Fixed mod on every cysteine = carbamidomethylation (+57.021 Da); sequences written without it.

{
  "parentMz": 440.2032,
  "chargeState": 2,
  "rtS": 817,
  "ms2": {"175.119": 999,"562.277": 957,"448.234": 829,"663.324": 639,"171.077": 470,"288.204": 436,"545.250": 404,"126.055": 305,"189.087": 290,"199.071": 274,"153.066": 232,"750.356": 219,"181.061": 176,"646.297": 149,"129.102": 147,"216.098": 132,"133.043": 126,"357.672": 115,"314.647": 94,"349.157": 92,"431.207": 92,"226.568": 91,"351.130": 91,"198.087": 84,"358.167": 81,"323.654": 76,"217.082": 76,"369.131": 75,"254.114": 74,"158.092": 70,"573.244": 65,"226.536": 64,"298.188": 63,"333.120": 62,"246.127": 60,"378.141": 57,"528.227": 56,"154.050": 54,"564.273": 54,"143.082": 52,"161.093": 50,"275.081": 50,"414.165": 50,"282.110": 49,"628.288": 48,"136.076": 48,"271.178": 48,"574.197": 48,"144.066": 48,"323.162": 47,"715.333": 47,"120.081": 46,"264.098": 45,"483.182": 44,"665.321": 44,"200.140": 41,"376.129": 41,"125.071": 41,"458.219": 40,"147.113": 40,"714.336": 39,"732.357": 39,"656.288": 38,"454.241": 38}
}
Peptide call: ESTNCIR
Confidence in the match: confident
Theoretical neutral mass: 878.3916 Da
Intensity explained: 64%
Backbone bonds with an ion: 6 of 6
Protein match: Ion-translocating oxidoreductase complex subunit C (rnfC, A0ABX5QUL3)
Position in protein: 357-363
Taxon: Fervidobacterium changbaicum
Measured neutral mass: 878.392 Da
Order taken from the database: none
Explained peaks: 175.119 y(1) | 288.204 y(2) | 448.234 y(3) | 562.277 y(4) | 663.324 y(5) | 750.356 y(6) | 217.082 b(2) | 158.092 y(1)-NH3 | 271.178 y(2)-NH3 | 431.207 y(3)-NH3 | 545.250 y(4)-NH3 | 646.297 y(5)-NH3 | 323.162 y(5)-H2O²⁺ | 323.654 y(5)-NH3²⁺ | 199.071 b(2)-H2O | 414.165 b(4)-H2O | 574.197 b(5)-H2O | 189.087 a(2) | 198.087 internal TN-H2O | 216.098 internal TN | 275.081 internal NC | 376.129 internal TNC | 133.043 Imm-C(cam)

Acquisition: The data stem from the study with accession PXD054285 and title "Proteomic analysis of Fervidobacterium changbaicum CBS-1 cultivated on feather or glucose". This one is from Fervidobacterium changbaicum. Bead-beating protein extraction, short SDS-PAGE migration, single band excision, cysteine alkylation, trypsin digestion; Exploris 480 data-dependent acquisition, label-free spectral counting. Sample conditions: strain: CBS-1; genome: CP026721. The protease used was trypsin. MS used: Orbitrap Exploris 480.